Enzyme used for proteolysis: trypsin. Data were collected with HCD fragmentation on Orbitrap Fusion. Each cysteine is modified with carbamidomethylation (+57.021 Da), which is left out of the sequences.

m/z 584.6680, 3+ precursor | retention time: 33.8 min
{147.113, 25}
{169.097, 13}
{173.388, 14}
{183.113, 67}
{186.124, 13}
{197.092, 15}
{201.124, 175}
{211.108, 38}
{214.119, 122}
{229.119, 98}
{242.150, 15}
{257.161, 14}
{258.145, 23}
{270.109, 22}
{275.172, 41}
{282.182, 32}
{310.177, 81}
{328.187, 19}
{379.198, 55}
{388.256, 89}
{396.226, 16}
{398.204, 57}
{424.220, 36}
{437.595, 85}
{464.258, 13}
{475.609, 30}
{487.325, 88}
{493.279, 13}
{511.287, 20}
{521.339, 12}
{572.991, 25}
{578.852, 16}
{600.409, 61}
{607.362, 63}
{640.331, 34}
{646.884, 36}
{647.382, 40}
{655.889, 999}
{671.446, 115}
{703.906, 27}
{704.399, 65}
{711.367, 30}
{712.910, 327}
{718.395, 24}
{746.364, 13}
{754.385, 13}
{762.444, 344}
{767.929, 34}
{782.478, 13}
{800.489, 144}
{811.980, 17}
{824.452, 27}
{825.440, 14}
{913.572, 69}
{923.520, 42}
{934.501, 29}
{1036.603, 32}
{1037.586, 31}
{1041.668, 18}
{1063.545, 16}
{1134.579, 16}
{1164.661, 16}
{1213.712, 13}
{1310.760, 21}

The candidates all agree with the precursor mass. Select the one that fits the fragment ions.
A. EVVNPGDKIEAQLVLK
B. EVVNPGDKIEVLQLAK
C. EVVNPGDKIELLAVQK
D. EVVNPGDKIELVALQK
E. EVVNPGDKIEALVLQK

Selected: E, EVVNPGDKIEALVLQK.

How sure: high
Matched peaks: 147.113 y1; 186.124 internal VN-CO; 201.124 a2; 211.108 b2-H2O; 214.119 internal VN; 229.119 b2; 242.150 internal LQ; 257.161 y2-H2O; 258.145 y2-NH3; 270.109 internal PGD; 275.172 y2; 310.177 b3-H2O; 328.187 b3; 388.256 y3; 398.204 internal PGDK; 424.220 b4-H2O; 475.609 y13^3; 487.325 y4; 511.287 internal PGDKI; 521.339 y9^2; 578.852 y10^2; 600.409 y5; 607.362 y11^2; 640.331 internal PGDKIE; 646.884 y12-H2O^2; 647.382 y12-NH3^2; 655.889 y12^2; 671.446 y6; 703.906 y13-H2O^2; 704.399 y13-NH3^2; 712.910 y13^2; 762.444 y14^2; 782.478 y7-H2O; 800.489 y7; 811.980 y15^2; 913.572 y8; 934.501 b9-H2O; 1041.668 y9; 1063.545 b10-H2O; 1134.579 b11-H2O; 1213.712 y11; 1310.760 y12